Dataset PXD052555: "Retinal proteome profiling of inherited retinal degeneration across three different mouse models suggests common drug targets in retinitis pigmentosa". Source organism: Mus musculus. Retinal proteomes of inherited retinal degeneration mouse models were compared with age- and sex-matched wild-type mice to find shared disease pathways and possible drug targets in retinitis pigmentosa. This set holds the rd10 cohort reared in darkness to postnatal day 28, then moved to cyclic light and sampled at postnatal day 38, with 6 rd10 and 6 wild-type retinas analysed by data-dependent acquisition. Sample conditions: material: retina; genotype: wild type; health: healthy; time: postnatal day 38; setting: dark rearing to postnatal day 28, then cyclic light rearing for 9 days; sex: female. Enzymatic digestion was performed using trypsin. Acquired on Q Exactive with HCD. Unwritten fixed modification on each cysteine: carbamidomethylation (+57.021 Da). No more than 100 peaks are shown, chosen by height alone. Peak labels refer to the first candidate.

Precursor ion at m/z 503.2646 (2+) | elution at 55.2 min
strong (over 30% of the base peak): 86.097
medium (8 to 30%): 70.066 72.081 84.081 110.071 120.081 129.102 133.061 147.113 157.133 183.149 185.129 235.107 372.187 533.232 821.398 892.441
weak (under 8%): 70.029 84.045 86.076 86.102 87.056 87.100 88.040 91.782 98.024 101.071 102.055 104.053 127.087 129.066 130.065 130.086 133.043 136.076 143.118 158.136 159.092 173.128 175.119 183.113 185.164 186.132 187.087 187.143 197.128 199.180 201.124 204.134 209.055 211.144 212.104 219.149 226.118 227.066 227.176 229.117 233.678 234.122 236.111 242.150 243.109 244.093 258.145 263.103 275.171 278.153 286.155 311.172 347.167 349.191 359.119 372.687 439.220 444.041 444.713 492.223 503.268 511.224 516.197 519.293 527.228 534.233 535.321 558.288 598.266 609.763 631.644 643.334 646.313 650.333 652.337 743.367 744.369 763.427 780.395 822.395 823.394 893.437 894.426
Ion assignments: 147.113 y1, 278.153 y2, 349.191 y3, 519.293 y5, 650.333 y6, 821.398 y8, 892.441 y9, 185.129 b2, 242.150 b3, 129.102 y1-H2O, 130.086 y1-NH3, 527.228 b6-NH3, 157.133 a2, 503.268 precursor++, 101.071 AG-CO internal, 129.066 AG internal, 243.109 AGN internal, 84.081 K-NH3 immonium, 86.097 L/I immonium, 87.056 N immonium, 104.053 M immonium, 87.100 L/I immonium iso1, 158.136 a2 iso1, 186.132 b2 iso1, 822.395 y8 iso1, 823.394 y8 iso2, 893.437 y9 iso1
Best hit: IAGNMGLAMK
Confidence: confident
Molecular formula: C42H76N12O12S2
Monoisotopic mass: 1004.5147 Da
Matched intensity: 48%
Backbone bonds with an ion: 8 of 9
Source protein: Sterol carrier protein 2 (Scp2, P32020)
Neutral mass: 1004.515 Da
Order not shown by the fragments: G6-L7